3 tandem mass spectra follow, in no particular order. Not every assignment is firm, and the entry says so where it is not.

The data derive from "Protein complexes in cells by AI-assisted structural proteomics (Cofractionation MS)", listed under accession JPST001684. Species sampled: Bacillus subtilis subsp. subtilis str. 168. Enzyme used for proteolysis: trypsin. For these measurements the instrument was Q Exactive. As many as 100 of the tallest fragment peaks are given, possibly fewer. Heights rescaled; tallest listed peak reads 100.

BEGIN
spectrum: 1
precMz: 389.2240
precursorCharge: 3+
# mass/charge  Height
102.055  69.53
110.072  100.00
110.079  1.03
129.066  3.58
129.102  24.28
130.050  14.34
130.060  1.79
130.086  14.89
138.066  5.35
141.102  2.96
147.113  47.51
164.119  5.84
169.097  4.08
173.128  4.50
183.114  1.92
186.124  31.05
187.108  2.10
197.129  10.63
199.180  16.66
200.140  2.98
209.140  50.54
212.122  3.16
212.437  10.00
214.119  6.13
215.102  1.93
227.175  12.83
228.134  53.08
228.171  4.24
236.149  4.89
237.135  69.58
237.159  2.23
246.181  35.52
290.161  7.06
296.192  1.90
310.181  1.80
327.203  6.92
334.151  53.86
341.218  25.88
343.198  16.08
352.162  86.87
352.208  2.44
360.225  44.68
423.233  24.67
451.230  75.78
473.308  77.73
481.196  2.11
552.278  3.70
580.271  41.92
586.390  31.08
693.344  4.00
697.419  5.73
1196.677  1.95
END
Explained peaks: y1 +K (147.113), y2 +V (246.181), y3 +N (360.225), y4 +I (473.308), y4^2+ (237.159), y5 +I (586.390), b2 +HV (237.135), b3 +D (352.162), b4 +V (451.230), b5 +E (580.271), y1-H2O (129.102), y1-NH3 (130.086), y2-H2O (228.171), y3-NH3 (343.198), y6-H2O (697.419), b3-H2O (334.151), a2 (209.140), a4 (423.233), a5 (552.278), internal NV-CO (186.124), internal VD-CO (187.108), internal II-CO (199.180), internal IN-CO (200.140), internal NV (214.119), internal VD (215.102), internal II (227.175), internal IN (228.134), internal INV (327.203), internal IIN (341.218), imm E (102.055), imm H (110.072)
Peptide candidates:
1. HVDVEIINVK: 50%
2. HVDVEILNVK: 50%
Leucine and isoleucine cannot be told apart here.

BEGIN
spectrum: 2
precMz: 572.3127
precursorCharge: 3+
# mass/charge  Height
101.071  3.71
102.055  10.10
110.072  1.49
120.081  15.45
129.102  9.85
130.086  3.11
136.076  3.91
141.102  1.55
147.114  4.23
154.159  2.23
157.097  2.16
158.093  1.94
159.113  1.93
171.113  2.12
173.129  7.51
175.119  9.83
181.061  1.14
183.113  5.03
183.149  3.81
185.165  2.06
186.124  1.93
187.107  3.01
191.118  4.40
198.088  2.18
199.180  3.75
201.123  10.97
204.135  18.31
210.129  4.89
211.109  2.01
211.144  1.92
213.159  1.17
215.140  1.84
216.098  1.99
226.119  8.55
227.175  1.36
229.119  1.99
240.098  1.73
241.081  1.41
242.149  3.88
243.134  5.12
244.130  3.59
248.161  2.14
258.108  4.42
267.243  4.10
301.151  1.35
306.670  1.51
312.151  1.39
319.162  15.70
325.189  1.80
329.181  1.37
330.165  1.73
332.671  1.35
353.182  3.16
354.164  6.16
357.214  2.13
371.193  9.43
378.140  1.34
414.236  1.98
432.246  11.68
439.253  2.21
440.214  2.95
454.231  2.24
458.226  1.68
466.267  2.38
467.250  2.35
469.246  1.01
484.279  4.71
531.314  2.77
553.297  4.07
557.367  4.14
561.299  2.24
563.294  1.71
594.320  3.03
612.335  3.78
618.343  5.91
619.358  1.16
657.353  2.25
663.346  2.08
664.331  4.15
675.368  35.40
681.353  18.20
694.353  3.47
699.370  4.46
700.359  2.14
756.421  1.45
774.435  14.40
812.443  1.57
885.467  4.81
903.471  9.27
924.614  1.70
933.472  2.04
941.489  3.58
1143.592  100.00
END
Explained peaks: y1 +K (147.114), y2 +G (204.135), y3 +D (319.162), y4 +L (432.246), y5 +V (531.314), y6 +S (618.343), y7 +G (675.368), y8 +V (774.435), y9 +E (903.471), b2 +QE (258.108), b3 +L (371.193), b4 +L (484.279), b5 +Q (612.335), b6 +S (699.370), b7 +L (812.443), b8 +E (941.489), y1-H2O (129.102), y1-NH3 (130.086), y2-H2O (186.124), y2-NH3 (187.107), y3-H2O (301.151), y4-H2O (414.236), y7-H2O (657.353), y7-H2O^2+ (329.181), y8-H2O (756.421), y9-H2O (885.467), b2-H2O (240.098), b2-NH3 (241.081), b3-H2O (353.182), b3-NH3 (354.164), b4-H2O (466.267), b4-NH3 (467.250), b5-H2O (594.320), b6-H2O (681.353), a1 (101.071), internal VG (157.097), internal SL-CO (173.129), internal SL-H2O (183.113), internal VL-CO (185.165), internal QS-H2O (198.088), internal LL-CO (199.180), internal SL (201.123), internal EV-H2O (211.109), internal VL (213.159), internal EL-CO (215.140), internal QS (216.098), internal VGS-H2O (226.119), internal LL (227.175), internal EV (229.119), internal LQ (242.149), internal EL (243.134), internal VGS (244.130), internal SLE (330.165), internal GSVL (357.214), internal QSLE (458.226), imm E (102.055)
Peptide candidates:
1. QELLQSLEVGSVLDGK: 99%
Order not fixed by the main ion series: Q1-E2

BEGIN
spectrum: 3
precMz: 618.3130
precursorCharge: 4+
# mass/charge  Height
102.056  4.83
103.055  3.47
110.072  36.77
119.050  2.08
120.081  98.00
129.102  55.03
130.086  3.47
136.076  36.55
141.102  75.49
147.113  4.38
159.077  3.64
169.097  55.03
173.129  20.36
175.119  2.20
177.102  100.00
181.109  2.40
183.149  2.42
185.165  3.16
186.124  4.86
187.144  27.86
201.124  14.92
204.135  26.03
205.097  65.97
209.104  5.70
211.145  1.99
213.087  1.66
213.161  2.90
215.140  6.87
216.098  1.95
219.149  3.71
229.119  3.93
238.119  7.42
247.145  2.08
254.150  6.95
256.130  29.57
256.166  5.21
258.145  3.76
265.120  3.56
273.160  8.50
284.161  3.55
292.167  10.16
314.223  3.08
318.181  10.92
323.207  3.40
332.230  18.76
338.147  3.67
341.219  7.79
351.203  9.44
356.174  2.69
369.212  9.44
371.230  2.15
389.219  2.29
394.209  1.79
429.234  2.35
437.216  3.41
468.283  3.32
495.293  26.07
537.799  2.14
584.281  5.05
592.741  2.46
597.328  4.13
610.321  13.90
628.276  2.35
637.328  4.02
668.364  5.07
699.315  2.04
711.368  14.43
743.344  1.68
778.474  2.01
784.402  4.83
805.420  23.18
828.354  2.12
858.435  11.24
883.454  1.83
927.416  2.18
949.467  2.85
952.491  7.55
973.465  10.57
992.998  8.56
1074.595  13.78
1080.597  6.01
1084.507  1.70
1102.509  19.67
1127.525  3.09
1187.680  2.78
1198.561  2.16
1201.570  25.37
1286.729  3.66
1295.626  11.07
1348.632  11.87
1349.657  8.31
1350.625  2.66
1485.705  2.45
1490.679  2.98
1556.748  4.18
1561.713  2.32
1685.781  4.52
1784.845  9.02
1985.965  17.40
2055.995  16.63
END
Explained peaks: y1 +K (147.113), y2 +G (204.135), y3 +K (332.230), y4 +Y (495.293), y5 +D (610.321), y6 +T (711.368), y7 +F (858.435), y8 +D (973.465), y9 +E (1102.509), y10 +V (1201.570), y11 +F (1348.632), y12 +H (1485.705), y13 +A (1556.748), y14 +E (1685.781), y15 +V (1784.845), y16^2+ +L (949.467), y17^2+ +S (992.998), y18 +A (2055.995), b2 +GF (205.097), b3 +I (318.181), y1-H2O (129.102), y1-NH3 (130.086), y2-H2O (186.124), y9-H2O (1084.507), a2 (177.102), internal PA-CO (141.102), internal AS (159.077), internal PA (169.097), internal SL-CO (173.129), internal AH-CO (181.109), internal IP-CO (183.149), internal LV-CO (185.165), internal SL (201.124), internal AH (209.104), internal IP (211.145), internal LV (213.161), internal FV-CO (219.149), internal VE (229.119), internal PAS-H2O (238.119), internal FV (247.145), internal PAS (256.130), internal YK (292.167), internal EAH (338.147), internal AHF (356.174), internal IPAS (369.212), internal ASLV (371.230), internal SLVE (429.234), internal VEAH (437.216), internal PASLV (468.283), internal PASLVE (597.328), imm E (102.056), imm H (110.072), imm F (120.081), imm Y (136.076)
Peptide candidates:
1. GFIPASLVEAHFVEDFTDYKGK: 99%
Order not fixed by the main ion series: G1-F2